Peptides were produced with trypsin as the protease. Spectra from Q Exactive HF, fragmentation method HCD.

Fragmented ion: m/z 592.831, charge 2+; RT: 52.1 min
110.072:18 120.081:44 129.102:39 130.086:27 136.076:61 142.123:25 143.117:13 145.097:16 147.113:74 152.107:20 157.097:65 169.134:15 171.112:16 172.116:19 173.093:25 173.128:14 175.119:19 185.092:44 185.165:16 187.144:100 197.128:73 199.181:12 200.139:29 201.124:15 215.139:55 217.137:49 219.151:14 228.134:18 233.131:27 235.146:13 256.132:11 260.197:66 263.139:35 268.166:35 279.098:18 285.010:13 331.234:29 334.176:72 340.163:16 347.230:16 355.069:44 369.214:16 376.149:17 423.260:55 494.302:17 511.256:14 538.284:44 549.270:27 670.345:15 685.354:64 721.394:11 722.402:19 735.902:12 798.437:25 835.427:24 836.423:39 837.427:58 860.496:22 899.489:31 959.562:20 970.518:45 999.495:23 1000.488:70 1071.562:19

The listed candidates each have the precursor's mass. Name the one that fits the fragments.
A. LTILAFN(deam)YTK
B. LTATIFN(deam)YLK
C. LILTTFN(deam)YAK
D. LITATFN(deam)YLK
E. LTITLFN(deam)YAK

It's B: LTATIFN(deam)YLK.

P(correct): 99%
Peak labels:
ion	m/z
y1	147.113
y2	260.197
y3	423.260
y4	538.284
y5	685.354
y6	798.437
y7	899.489
y8	970.518
y9	1071.562
b2	215.139
y1-H2O	129.102
y1-NH3	130.086
b2-H2O	197.128
b3-H2O	268.166
b4-H2O	369.214
a2	187.144
int. TA-CO	145.097
int. TA	173.093
int. N(deam)Y	279.098
immonium F	120.081
immonium Y	136.076